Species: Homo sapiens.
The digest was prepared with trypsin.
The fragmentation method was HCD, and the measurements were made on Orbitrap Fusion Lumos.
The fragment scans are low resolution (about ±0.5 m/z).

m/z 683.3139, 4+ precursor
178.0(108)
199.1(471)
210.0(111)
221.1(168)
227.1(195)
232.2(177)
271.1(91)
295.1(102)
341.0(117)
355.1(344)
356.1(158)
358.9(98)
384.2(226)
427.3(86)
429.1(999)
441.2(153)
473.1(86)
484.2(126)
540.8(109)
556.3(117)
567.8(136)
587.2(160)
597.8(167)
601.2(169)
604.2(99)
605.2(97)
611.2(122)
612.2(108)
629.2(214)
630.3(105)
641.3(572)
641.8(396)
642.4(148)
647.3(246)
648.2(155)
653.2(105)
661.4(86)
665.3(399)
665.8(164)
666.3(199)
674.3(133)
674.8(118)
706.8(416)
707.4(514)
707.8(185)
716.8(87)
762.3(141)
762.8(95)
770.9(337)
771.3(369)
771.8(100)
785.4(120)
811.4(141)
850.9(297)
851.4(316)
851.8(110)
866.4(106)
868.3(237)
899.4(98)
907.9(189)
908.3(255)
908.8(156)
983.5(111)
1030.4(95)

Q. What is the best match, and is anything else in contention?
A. LIEAEDNMNC(cam)QMSNITVTYRDGR - 99%

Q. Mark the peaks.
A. y2+ +GR 232.2, y7+ 866.4, y11++ 641.3, y12++ +M 706.8, y13++ +Q 771.3, y14++ +C(cam) 851.4, y14+++ 567.8, y15++ +N 908.3, b2+ +LI 227.1, b4+ +EA 427.3, b5+ +E 556.3, b7+ +DN 785.4, a2+ 199.1, b9+ or y17++ 1030.4